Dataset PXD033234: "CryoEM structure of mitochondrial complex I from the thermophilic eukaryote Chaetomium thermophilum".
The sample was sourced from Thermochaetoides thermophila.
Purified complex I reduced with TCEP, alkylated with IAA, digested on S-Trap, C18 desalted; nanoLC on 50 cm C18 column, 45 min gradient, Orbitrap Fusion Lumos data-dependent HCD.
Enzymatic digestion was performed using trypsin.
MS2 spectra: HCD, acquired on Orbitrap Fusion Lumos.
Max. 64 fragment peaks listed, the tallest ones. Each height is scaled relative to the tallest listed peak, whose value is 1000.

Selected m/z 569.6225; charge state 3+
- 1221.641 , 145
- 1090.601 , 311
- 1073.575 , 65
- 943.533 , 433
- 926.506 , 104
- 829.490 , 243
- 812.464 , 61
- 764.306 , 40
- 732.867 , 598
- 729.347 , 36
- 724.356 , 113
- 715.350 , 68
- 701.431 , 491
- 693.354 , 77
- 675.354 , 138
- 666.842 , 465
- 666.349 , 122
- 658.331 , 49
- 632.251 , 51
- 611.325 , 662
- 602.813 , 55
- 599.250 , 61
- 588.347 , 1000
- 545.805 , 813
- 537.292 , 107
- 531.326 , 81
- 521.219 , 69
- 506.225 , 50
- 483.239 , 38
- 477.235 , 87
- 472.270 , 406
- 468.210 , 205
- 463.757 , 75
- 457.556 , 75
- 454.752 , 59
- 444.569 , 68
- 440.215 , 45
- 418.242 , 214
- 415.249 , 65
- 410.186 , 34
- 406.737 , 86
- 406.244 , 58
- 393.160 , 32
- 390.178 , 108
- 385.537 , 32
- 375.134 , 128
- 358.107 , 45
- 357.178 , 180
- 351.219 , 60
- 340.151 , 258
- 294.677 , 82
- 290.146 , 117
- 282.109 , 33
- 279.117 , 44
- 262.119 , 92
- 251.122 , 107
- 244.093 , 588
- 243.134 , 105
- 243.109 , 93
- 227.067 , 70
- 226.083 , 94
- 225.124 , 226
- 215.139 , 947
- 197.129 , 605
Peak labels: 215.139 a2, 225.124 b2-H2O, 243.109 int. NQ, 243.134 b2, 244.093 int. DQ, 251.122 int. MF-CO, 262.119 int. FN, 279.117 int. MF, 290.146 y2, 294.677 y5^2+, 340.151 b3-H2O, 351.219 y6^2+, 357.178 int. IDQ, 375.134 int. DQM, 390.178 int. FNQ, 393.160 int. MFN, 406.244 y7-H2O^2+, 406.737 y7-NH3^2+, 415.249 y7^2+, 418.242 y3, 463.757 y8-NH3^2+, 468.210 b4-H2O, 472.270 y8^2+, 521.219 int. QMFN, 531.326 y4, 537.292 y9-NH3^2+, 545.805 y9^2+, 588.347 y5, 599.250 b5-H2O, 602.813 y10-NH3^2+, 611.325 y10^2+, 666.349 y11-H2O^2+, 666.842 y11-NH3^2+, 675.354 y11^2+, 701.431 y6, 724.356 y12-NH3^2+, 732.867 y12^2+, 812.464 y7-NH3, 829.490 y7, 926.506 y8-NH3, 943.533 y8, 1073.575 y9-NH3, 1090.601 y9, 1221.641 y10
Best candidate: EIDQMFNQIGIKDR - near certain
Explained intensity: 86%; Bonds covered: 11 of 13; Protein match: Succinate dehydrogenase [ubiquinone] flavoprotein subunit, mitochondrial (CTHT_0057970, G0SCP6); Taxon: Chaetomium thermophilum; Observed mass: 1705.846 Da; Order not fixed by the main ion series: E1-I2, D13-R14